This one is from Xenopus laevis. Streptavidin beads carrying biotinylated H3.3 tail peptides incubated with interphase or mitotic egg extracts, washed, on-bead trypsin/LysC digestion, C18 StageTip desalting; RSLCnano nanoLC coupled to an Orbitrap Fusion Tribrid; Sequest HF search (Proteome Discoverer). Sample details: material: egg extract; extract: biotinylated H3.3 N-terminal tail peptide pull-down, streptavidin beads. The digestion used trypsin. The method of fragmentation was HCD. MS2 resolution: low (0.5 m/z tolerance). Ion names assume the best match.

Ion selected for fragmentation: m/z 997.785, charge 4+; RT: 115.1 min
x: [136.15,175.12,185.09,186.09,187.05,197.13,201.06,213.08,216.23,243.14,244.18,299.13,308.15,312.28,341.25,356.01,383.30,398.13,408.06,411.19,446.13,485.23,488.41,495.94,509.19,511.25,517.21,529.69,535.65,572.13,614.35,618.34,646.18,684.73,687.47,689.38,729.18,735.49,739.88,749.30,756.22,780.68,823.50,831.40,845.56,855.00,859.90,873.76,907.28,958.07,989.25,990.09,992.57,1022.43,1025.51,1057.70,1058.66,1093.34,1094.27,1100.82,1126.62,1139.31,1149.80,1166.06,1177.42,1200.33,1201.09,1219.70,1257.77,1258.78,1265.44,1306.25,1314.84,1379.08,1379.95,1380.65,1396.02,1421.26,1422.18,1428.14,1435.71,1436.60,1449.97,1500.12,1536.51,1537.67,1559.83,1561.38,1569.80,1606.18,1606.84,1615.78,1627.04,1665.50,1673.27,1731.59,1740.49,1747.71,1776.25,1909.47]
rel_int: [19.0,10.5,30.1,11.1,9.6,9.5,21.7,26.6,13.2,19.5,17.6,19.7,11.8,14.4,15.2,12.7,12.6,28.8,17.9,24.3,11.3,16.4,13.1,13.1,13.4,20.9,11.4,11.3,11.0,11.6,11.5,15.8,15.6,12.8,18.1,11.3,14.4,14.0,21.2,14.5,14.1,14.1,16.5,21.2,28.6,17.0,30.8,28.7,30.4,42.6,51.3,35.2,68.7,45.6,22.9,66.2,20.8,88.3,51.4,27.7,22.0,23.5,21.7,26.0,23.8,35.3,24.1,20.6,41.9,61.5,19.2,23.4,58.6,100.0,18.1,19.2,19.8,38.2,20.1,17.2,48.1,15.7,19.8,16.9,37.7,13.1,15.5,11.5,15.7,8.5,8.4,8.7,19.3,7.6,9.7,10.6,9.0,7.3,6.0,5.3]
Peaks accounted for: y1 (175.12) | y6 (614.35) | y9 (989.25) | y10 (1126.62) | y14 (1569.80) | y17^2+ (907.28) | y19^2+ (1022.43) | y21^2+ (1093.34) | y22^2+ (1149.80) | y23^2+ (1200.33) | y24^2+ (1257.77) | y26^2+ (1379.08) | y27^2+ (1435.71) | y29^2+ (1536.51) | b2 (213.08) | b3 (341.25) | b4 (398.13) | b5 (511.25) | b29^2+ (1500.12) | b31^2+ (1606.18) | y3-18 (299.13) | a2 (185.09) | y21^3+ or y13^2+ (729.18) | y20^2+ or y30^3+ (1057.70) | immonium Y (136.15) | y9 13C (990.09)
Leading candidate: VIQGLYSGVTTIELDTLAAETAATLTTKHPDYAILAAR
Confidence: high
Mods: none | Elemental formula: C178H291N45O58 | Calculated mass: 3987.1205 Da